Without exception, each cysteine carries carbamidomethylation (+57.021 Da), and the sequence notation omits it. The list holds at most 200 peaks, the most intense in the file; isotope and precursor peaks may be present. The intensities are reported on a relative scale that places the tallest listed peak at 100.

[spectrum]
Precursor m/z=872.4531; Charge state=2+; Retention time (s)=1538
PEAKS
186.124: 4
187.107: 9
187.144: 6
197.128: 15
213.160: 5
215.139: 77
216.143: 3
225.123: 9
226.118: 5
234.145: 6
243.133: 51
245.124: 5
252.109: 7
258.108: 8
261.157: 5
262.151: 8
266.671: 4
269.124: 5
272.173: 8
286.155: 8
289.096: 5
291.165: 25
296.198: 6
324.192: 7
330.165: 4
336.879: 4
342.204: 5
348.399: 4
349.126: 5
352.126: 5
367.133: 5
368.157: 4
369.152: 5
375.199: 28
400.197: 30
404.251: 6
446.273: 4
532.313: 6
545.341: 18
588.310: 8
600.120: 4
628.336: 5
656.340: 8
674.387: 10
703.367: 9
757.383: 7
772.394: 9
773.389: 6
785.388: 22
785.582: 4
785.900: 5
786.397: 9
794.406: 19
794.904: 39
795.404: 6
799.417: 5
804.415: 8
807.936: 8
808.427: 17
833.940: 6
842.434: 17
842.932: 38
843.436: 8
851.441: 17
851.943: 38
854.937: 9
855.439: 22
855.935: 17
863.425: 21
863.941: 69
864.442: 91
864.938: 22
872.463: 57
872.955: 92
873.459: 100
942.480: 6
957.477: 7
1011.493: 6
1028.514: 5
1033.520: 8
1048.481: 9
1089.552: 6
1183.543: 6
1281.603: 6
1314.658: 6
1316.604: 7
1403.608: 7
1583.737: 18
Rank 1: EGALREEREEVLASR - 0.99
Mods: none
Molecular formula: C71H122N24O27
Calculated mass: 1742.8911 Da
Precursor error: +0.3 ppm
Intensity explained: 22%
Species: Leishmania mexicana
Measured neutral mass: 1742.892 Da
Order not fixed by the main ion series: G2-A3, L4-E6, R8-E9, L12-A13, S14-R15
Fragment annotation: y2 +SR (262.15) | y4 +LA (446.27) | y5 +V (545.34) | y6 +E (674.39) | y14++ (807.94) | b3 +EGA (258.11) | b6 +LRE (656.34) | b7 +E (785.39) | y2-NH3 (245.12) | y14-NH3++ (799.42) | b11-NH3 (1281.60) | a7 (757.38) | parent-NH3++ (863.94) | b7 iso1 (786.40) | parent-NH3++ iso1 (864.44) | parent-NH3++ iso2 (864.94)

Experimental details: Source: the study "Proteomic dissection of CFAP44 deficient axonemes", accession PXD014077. Sample origin: Leishmania mexicana MHOM/GT/2001/U1103. Recorded for this sample: strain: MHOM/GT/2001/U1103 Cas9 T7; material: flagellar skeletons (axonemes) of promastigotes; genotype: parental (Cas9 T7); extract: detergent- and salt-insoluble flagellar skeleton fraction. The peptides result from digestion with trypsin. For these measurements the instrument was Q Exactive and fragmentation was done by HCD.